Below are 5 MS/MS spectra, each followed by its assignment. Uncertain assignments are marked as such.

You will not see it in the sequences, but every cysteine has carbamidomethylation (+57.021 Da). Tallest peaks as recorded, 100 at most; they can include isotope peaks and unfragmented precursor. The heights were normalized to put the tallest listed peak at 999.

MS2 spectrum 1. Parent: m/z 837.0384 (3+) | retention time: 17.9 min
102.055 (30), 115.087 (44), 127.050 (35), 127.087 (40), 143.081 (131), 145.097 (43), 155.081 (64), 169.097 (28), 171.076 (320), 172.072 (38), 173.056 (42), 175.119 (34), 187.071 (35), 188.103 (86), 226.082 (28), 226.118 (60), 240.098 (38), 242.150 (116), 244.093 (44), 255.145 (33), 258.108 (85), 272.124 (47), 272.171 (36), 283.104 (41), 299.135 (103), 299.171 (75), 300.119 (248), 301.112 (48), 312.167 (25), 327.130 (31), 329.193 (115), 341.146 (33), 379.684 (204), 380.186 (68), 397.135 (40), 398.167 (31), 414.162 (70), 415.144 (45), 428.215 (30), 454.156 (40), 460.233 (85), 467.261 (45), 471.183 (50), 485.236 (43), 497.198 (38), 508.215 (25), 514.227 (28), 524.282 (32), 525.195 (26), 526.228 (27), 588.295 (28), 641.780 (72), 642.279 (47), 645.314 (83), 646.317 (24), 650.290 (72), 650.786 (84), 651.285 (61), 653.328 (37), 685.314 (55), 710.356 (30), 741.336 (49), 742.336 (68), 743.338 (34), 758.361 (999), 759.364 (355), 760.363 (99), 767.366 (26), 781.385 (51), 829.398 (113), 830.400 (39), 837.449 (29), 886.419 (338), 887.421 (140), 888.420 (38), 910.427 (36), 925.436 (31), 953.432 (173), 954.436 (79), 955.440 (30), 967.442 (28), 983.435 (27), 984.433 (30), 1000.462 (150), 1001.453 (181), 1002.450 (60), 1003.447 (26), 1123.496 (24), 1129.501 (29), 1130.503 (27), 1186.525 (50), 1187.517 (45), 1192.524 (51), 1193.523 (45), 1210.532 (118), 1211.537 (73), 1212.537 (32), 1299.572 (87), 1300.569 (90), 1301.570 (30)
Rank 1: GDAGPAGP[+15.9949]KGEP[+15.9949]GSP[+15.9949]GENGAP[+15.9949]GQMGPR
Match confidence: 0.55
Explained peaks: 102.055 E immonium | 127.087 internal GP-CO | 143.081 internal GP[+15.9949]-CO | 155.081 internal GP | 169.097 internal PA | 171.076 internal GP[+15.9949] | 172.072 internal NG | 173.056 b2 | 175.119 y1 | 187.071 internal DA | 226.082 b3-H2O | 226.118 internal AGP | 240.098 internal P[+15.9949]GS-H2O | 242.150 internal P[+15.9949]K | 244.093 b3 | 255.145 y2-NH3 | 258.108 internal P[+15.9949]GS | 272.171 y2 | 283.104 b4-H2O | 299.135 internal P[+15.9949]GQ | 299.171 internal GP[+15.9949]K | 300.119 internal GEP[+15.9949] | 301.112 b4 | 312.167 y3-NH3 | 329.193 y3 | 341.146 internal DAGP | 379.684 y7(2+) | 380.186 y7(2+)+i | 398.167 b5 | 414.162 internal P[+15.9949]GEN | 428.215 internal P[+15.9949]KGE | 460.233 y4 | 467.261 internal PAGP[+15.9949]K | 471.183 internal P[+15.9949]GENG | 508.215 b7-H2O | 524.282 internal PAGP[+15.9949]KG | 526.228 b7 | 588.295 y5 | 641.780 y13-NH3(2+) | 642.279 y13-NH3(2+)+i | 645.314 y6 | 646.317 y6+i | 650.290 y13(2+) | 650.786 y13(2+)+i | 651.285 y13(2+)+2i | 741.336 y7-NH3 | 758.361 y7 | 759.364 y7+i | 760.363 y7+2i | 767.366 b9 | 829.398 y8 | 830.400 y8+i | 886.419 y9 | 887.421 y9+i | 888.420 y9+2i | 925.436 a11 | 953.432 b11 | 954.436 b11+i | 955.440 b11+2i | 983.435 y10-NH3 | 984.433 y10-NH3+i | 1000.462 y10 | 1123.496 b13 | 1129.501 y11 | 1130.503 y11+i | 1186.525 y12 | 1192.524 b14-H2O | 1193.523 b14-H2O+i | 1210.532 b14 | 1211.537 b14+i | 1212.537 b14+2i | 1299.572 y13 | 1300.569 y13+i | 1301.570 y13+2i

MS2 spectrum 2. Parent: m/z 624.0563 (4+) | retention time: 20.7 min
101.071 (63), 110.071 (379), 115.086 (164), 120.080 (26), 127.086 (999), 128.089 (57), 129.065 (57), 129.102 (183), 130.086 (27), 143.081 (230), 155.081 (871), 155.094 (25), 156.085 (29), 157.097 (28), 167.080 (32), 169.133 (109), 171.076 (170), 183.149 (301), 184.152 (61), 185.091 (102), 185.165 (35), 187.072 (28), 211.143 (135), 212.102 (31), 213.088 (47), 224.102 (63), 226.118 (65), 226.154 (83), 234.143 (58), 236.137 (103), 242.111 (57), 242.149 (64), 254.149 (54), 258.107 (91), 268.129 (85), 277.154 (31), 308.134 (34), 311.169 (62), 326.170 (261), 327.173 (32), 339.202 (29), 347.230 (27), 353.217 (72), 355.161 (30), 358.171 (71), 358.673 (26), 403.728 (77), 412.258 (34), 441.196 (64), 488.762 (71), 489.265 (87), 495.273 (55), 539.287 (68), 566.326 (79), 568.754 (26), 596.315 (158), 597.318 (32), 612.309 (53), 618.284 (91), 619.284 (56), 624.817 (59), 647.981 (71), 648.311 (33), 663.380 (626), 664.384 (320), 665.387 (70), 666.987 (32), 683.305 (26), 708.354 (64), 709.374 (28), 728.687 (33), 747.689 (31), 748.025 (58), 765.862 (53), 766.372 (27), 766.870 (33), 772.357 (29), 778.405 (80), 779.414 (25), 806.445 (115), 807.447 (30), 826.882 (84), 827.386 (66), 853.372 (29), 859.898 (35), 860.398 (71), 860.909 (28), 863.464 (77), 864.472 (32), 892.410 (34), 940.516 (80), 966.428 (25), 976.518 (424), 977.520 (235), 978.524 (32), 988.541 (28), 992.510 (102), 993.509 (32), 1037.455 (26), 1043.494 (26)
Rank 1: GPVGP[+15.9949]SGPP[+15.9949]GKDGTSGHP[+15.9949]GPIGPP[+15.9949]GPR
Match confidence: 0.35
Next best: GPVGPSGP[+15.9949]P[+15.9949]GKDGTSGHP[+15.9949]GPIGPP[+15.9949]GPR [0.25]
The doubt is over which residue is modified.
Explained peaks for the first candidate: 110.071 H immonium | 127.086 a2 | 128.089 a2+i | 129.102 internal VG-CO | 143.081 internal GP[+15.9949]-CO | 155.081 b2 | 156.085 b2+i | 157.097 internal VG | 171.076 internal GP[+15.9949] | 183.149 internal PI-CO | 184.152 internal PI-CO+i | 211.143 internal PI | 224.102 internal SGP-H2O | 226.154 a3 | 236.137 b3-H2O | 242.111 internal SGP | 254.149 b3 | 258.107 internal GP[+15.9949]S | 268.129 internal GPP[+15.9949] | 308.134 internal GHP[+15.9949] | 311.169 b4 | 355.161 internal P[+15.9949]SGP | 358.171 internal GKDG | 403.728 y8(2+) | 488.762 y10(2+) | 489.265 y10(2+)+i | 539.287 y5 | 596.315 y6 | 597.318 y6+i | 708.354 y15(2+) | 765.862 y16(2+) | 806.445 y8 | 807.447 y8+i | 863.464 y9 | 864.472 y9+i | 976.518 y10 | 977.520 y10+i | 978.524 y10+2i

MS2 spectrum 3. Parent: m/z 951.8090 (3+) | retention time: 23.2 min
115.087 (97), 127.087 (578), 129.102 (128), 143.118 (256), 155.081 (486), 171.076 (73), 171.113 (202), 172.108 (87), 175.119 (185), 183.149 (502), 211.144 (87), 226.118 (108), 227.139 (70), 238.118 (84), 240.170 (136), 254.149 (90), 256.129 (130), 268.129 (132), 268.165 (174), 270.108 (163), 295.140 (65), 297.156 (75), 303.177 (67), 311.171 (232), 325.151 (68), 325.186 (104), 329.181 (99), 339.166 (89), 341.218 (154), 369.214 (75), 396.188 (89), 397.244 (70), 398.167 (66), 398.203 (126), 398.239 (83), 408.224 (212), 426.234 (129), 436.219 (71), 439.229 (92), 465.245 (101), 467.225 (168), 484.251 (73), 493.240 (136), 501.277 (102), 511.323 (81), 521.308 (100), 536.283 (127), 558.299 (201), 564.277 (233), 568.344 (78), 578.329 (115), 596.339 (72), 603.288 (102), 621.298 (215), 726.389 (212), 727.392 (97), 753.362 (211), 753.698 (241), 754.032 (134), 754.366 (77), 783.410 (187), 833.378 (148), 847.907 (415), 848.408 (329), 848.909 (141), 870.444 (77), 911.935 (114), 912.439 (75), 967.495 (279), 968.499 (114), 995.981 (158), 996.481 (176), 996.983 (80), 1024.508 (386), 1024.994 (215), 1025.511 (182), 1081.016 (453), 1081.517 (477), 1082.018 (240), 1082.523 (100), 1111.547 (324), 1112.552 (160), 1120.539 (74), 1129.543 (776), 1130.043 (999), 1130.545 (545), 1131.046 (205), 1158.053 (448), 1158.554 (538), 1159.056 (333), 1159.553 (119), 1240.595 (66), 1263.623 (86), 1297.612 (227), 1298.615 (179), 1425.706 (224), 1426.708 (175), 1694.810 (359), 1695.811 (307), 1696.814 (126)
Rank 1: GLTGPIGPP[+15.9949]GPAGAPGDKGESGPSGPAGPTGAR
Match confidence: 0.75
Explained peaks: 127.087 internal GP-CO | 143.118 a2 | 155.081 internal GP | 171.076 internal P[+15.9949]G | 171.113 b2 | 175.119 y1 | 183.149 internal PI-CO | 211.144 internal PI | 226.118 internal GPA | 238.118 internal TGP-H2O | 254.149 b3-H2O | 256.129 internal TGP | 268.129 internal GPP[+15.9949] | 268.165 internal GPI | 270.108 internal PGD | 297.156 internal PAGA | 303.177 y3 | 311.171 b4-H2O | 325.151 internal GPP[+15.9949]G | 325.186 internal GPIG | 329.181 b4 | 339.166 internal P[+15.9949]GPA | 369.214 internal LTGP | 396.188 internal P[+15.9949]GPAG | 398.203 internal PGDK | 398.239 a5 | 408.224 b5-H2O | 426.234 b5 | 436.219 internal PP[+15.9949]GPA | 467.225 internal P[+15.9949]GPAGA | 484.251 y11(2+) | 493.240 internal PP[+15.9949]GPAG | 501.277 y5 | 521.308 b6-H2O | 558.299 y6 | 568.344 a7 | 578.329 b7-H2O | 596.339 b7 | 726.389 y8 | 727.392 y8+i | 783.410 y9 | 847.907 y19(2+) | 848.408 y19(2+)+i | 848.909 y19(2+)+2i | 870.444 y10 | 911.935 y21(2+) | 912.439 y21(2+)+i | 967.495 y11 | 968.499 y11+i | 995.981 y23(2+) | 996.481 y23(2+)+i | 996.983 y23(2+)+2i | 1024.508 y12 | 1025.511 y12+i | 1081.016 y25(2+) | 1081.517 y25(2+)+i | 1082.018 y25(2+)+2i | 1082.523 y25(2+)+3i | 1111.547 y13 | 1112.552 y13+i | 1120.539 y26-H2O(2+) | 1129.543 y26(2+) | 1130.043 y26(2+)+i | 1130.545 y26(2+)+2i | 1131.046 y26(2+)+3i | 1158.053 y27(2+) | 1158.554 y27(2+)+i | 1159.056 y27(2+)+2i | 1159.553 y27(2+)+3i | 1240.595 y14 | 1297.612 y15 | 1298.615 y15+i | 1425.706 y16 | 1426.708 y16+i | 1694.810 y19 | 1695.811 y19+i | 1696.814 y19+2i

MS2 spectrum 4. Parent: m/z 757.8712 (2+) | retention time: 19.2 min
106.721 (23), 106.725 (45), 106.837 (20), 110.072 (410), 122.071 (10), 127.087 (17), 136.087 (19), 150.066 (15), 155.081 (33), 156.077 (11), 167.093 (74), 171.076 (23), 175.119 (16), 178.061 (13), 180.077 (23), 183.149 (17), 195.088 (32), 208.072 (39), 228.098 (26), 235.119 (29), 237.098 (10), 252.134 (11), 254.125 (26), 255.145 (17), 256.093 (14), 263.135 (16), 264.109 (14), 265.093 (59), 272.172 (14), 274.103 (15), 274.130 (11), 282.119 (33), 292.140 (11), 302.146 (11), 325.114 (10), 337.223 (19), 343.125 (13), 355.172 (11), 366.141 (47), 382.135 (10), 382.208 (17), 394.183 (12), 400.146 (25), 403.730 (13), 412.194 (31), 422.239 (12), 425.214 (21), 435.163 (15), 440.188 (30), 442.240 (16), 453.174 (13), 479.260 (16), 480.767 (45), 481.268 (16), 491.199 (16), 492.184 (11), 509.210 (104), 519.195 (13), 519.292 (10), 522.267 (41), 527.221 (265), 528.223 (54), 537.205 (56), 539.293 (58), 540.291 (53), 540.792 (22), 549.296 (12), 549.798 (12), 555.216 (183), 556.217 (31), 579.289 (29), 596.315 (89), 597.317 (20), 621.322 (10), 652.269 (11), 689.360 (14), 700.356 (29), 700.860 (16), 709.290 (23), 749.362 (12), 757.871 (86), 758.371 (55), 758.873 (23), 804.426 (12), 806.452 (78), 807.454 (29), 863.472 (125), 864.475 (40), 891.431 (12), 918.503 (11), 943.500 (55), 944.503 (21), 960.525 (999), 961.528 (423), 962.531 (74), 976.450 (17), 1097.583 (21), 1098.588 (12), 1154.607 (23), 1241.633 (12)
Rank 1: DGTSGHPGPIGPP[+15.9949]GPR
Match confidence: 0.75
Explained peaks: 110.072 H immonium | 127.087 internal PG-CO | 155.081 internal PG | 167.093 internal GH-CO | 171.076 internal P[+15.9949]G | 175.119 y1 | 195.088 internal GH | 235.119 internal HP | 252.134 internal PGP | 255.145 y2-NH3 | 256.093 b3-H2O | 264.109 internal SGH-H2O | 272.172 y2 | 274.103 b3 | 282.119 internal SGH | 292.140 internal GHP | 343.125 b4-H2O | 400.146 b5-H2O | 403.730 y8(2+) | 422.239 internal PGPIG | 425.214 y4-NH3 | 442.240 y4 | 480.767 y10(2+) | 481.268 y10(2+)+i | 519.292 internal PGPIGP | 522.267 y5-NH3 | 527.221 a6 | 528.223 a6+i | 537.205 b6-H2O | 539.293 y5 | 549.296 y11(2+) | 549.798 y11(2+)+i | 555.216 b6 | 556.217 b6+i | 579.289 y6-NH3 | 596.315 y6 | 597.317 y6+i | 621.322 y13(2+) | 652.269 b7 | 700.356 y15(2+) | 700.860 y15(2+)+i | 709.290 b8 | 749.362 precursor-NH3(2+) | 757.871 precursor(2+) | 758.371 precursor(2+)+i | 758.873 precursor(2+)+2i | 806.452 y8 | 807.454 y8+i | 863.472 y9 | 864.475 y9+i | 943.500 y10-NH3 | 944.503 y10-NH3+i | 960.525 y10 | 961.528 y10+i | 962.531 y10+2i | 976.450 b11 | 1097.583 y11 | 1098.588 y11+i | 1154.607 y12 | 1241.633 y13

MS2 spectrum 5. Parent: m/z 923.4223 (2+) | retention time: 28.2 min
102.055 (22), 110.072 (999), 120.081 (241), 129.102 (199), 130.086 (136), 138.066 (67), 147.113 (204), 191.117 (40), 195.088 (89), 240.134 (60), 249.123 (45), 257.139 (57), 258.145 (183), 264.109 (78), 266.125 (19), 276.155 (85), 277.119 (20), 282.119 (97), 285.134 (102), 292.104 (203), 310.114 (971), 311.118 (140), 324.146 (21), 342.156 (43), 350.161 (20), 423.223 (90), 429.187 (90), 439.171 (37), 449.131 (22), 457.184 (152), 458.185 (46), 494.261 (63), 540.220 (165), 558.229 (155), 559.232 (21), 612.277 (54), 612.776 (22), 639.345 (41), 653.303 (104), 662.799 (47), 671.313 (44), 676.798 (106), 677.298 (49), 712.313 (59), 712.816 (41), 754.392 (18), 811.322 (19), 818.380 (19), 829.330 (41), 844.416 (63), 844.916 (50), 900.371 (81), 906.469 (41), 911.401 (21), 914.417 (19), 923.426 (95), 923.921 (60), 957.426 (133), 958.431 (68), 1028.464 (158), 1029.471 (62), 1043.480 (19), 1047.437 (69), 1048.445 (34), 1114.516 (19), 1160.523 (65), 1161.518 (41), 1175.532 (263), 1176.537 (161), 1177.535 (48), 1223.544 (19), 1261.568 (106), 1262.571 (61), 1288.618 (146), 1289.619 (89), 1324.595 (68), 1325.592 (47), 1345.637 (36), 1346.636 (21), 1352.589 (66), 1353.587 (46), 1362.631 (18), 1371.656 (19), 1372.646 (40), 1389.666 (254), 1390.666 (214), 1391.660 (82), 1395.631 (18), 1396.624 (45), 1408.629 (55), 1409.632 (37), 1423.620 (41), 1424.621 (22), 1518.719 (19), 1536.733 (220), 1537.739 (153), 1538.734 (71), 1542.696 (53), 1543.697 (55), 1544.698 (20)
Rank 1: not identified

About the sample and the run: The origin of the sample is Homo sapiens. Proteins were digested with trypsin. Tandem mass spectra were obtained on Q Exactive.